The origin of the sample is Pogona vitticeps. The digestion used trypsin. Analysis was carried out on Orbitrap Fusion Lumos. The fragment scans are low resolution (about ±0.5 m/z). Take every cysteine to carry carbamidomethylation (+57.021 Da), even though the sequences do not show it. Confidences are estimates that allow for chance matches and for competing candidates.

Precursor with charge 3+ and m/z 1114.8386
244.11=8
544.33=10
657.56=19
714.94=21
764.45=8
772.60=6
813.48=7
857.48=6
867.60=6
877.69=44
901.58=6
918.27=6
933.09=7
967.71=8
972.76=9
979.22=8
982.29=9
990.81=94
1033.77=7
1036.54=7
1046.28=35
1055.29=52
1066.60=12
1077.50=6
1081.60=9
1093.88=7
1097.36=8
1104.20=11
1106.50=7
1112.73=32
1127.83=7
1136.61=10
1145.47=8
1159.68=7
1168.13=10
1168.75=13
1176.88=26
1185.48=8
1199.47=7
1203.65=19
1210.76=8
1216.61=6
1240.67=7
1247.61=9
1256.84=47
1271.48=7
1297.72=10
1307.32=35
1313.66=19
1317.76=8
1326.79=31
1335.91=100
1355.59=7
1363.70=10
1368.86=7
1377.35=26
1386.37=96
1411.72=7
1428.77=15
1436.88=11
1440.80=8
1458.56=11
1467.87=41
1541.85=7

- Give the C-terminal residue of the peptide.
  Residue: arginine (R).

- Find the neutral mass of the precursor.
  Evaluating 3 × (m/z − 1.00728) gives 3341.494 Da.

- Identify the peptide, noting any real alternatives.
  SSSFYTGTCQDEPEPLDDWNRIAELQQR
Est. probability: 99%

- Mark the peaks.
  - y4, 544.33
- y7, 857.48
- y9, 1127.83
- y10, 1313.66
- y10^2, 657.56
- y11, 1428.77
- y11^2, 714.94
- y12^2, 772.60
- y14^2, 877.69
- y16^2, 990.81
- y17^2, 1055.29
- y18^2, 1112.73
- y19^2, 1176.88
- y20^2, 1256.84
- y21^2, 1307.32
- y23^2, 1386.37
- y24^2, 1467.87
- b12, 1363.70
- y11-NH3, 1411.72
- y15-H2O^2, 933.09
- y20-H2O^2, 1247.61
- y23-H2O^2, 1377.35
- b3-H2O, 244.11
- b8-H2O, 813.48
- b23-H2O^2 or y22-H2O^2, 1326.79
- y22^2 or b23^2, 1335.91

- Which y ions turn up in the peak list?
  y4, y7, y9, y10, y11, y12, y14, y16, y17, y18, y19, y20, y21, y23 and y24.

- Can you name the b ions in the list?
  b12.

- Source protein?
  Nuclear mitotic apparatus protein 1 isoform X1 (NUMA1, A0ABM5FVN3), residues 1945 to 1972.

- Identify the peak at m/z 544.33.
  m/z 544.33, ion y4, the last 4 residues (LQQR), charge 1+.